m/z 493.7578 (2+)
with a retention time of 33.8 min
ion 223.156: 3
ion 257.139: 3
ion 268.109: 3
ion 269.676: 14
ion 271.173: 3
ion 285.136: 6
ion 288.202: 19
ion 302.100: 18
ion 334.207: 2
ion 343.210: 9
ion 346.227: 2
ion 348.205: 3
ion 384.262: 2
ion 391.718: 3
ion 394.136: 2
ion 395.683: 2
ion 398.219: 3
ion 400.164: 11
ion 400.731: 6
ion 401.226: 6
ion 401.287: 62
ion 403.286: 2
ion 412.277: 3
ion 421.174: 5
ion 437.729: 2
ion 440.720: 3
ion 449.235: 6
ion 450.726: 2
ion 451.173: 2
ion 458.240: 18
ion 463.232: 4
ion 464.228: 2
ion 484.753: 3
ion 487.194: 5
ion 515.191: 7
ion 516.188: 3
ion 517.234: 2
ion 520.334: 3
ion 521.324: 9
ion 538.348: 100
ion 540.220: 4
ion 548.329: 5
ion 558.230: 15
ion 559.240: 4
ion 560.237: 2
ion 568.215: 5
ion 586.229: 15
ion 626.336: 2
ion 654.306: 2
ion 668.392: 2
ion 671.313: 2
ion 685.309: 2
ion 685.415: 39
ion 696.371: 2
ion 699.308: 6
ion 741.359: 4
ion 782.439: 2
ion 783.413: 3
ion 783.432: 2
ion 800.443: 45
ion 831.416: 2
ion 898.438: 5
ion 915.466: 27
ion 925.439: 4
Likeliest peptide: ADDFHILR
Confidence in the match: near certain, 99%
Other contenders: none found
Mods: none | Formula: C44H67N13O13 | Theoretical neutral mass: 985.4981 Da | Share of listed intensity explained: 84% | Cleavages seen: 6 of 7 | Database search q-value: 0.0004 | Measured neutral mass: 985.501 Da | Residues whose order the peaks leave open: L7-R8
Marked peaks: 288.202: y2; 401.287: y3; 538.348: y4; 269.676: y4++; 685.415: y5; 343.210: y5++; 800.443: y6; 400.731: y6++; 915.466: y7; 458.240: y7++; 302.100: b3; 586.229: b5; 699.308: b6; 271.173: y2-NH3; 384.262: y3-NH3; 520.334: y4-H2O; 521.324: y4-NH3; 668.392: y5-NH3; 782.439: y6-H2O; 783.413: y6-NH3; 391.718: y6-H2O++; 898.438: y7-NH3; 449.235: y7-H2O++; 568.215: b5-H2O; 558.230: a5; 671.313: a6; 484.753: p-H2O++; 257.139: int(FH-CO); 285.136: int(FH); 398.219: int(FHI); 400.164: int(DFH); 515.191: int(DDFH)

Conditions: Sample species: Adineta vaga. Experimental condition: material: whole animal soluble protein extract. The protease used was trypsin. Instrument: timsTOF Pro.